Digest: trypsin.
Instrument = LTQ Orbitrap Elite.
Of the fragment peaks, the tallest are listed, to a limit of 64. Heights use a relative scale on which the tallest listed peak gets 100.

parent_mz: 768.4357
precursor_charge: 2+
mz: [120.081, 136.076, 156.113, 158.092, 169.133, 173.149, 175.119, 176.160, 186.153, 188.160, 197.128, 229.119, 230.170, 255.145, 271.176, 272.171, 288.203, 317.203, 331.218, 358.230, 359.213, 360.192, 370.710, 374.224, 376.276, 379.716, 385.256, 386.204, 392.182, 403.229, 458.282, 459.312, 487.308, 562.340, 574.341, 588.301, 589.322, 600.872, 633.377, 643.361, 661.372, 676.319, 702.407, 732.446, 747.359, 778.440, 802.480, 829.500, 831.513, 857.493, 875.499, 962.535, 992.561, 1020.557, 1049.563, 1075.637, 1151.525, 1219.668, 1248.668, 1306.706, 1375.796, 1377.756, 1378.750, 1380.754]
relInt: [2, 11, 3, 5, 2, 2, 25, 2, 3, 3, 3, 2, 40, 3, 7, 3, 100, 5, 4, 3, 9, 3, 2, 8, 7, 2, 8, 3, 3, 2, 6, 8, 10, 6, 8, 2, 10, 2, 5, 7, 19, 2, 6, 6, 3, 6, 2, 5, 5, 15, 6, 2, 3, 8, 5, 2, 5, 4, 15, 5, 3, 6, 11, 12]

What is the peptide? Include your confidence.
{"(tmt)-SGLSSPVYIDLR": "confident, 99%"}

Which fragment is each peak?
Imm-Y 136.08 | y1-NH3 158.09 | int(PV-CO) 169.13 | y1 175.12 | int(PV) 197.13 | int(ID) 229.12 | whole tag 230.17 | y2-NH3 271.18 | y2 288.20 | b1 317.20 | int(PVY) 360.19 | b2 374.22 | y3-NH3 386.20 | int(YID) 392.18 | y3 403.23 | a3 459.31 | b3 487.31 | b4 574.34 | int(PVYID) 588.30 | a5 633.38 | b5-H2O 643.36 | b5 661.37 | y6 778.44 | a7 829.50 | b7 857.49 | y7 875.50 | y8 962.54 | a8 992.56 | b8 1020.56 | y9 1049.56 | y11 1219.67 | b10 1248.67

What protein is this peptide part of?
Uridine 5'-monophosphate synthase (Umps, A0ABK0M2N2), residues 30 to 41.

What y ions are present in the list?
y1, y2, y3, y6, y7, y8, y9 and y11.

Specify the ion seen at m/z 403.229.
The ion observed at m/z 403.229 is y3. It represents the last 3 residues (DLR), charge 1+.